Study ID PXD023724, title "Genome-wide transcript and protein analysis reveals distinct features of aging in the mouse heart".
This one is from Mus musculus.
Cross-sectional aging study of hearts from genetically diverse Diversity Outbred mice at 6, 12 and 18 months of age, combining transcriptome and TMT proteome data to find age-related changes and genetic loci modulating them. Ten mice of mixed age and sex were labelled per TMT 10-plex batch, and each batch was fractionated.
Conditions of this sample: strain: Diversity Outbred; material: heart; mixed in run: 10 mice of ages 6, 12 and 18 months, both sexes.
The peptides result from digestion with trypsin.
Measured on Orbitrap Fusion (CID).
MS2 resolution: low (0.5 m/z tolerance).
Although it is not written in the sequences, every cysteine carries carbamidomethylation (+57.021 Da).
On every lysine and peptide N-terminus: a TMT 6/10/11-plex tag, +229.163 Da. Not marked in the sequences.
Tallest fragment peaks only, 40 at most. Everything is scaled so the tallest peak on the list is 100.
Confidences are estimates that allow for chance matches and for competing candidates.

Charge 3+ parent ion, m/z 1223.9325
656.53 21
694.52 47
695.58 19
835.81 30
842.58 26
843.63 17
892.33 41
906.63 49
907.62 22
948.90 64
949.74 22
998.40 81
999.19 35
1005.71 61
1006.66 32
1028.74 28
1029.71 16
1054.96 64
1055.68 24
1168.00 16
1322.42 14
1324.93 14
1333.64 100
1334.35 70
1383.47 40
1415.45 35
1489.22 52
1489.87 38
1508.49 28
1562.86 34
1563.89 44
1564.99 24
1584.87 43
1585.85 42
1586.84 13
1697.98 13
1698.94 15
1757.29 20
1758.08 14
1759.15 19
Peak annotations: 694.52: y4, 906.63: y6 +PD, 1005.71: y7 +V, 1584.87: y12, 1697.98: y13 +L, 656.53: b4, 842.58: b5 +W, 1028.74: b7 +GE, 1168.00: b19(2+), 695.58: y4 iso1, 843.63: b5 iso1, 907.62: y6 iso1, 1006.66: y7 iso1, 1029.71: b7 iso1, 1585.85: y12 iso1, 1698.94: y13 iso1
Possible identities:
1) AQNLWGESTCAAELLVLPEDTDVPDASCK + a sodium ion in place of a proton (+21.982 Da) (site open) (weak)
Measured neutral mass: 3668.776 Da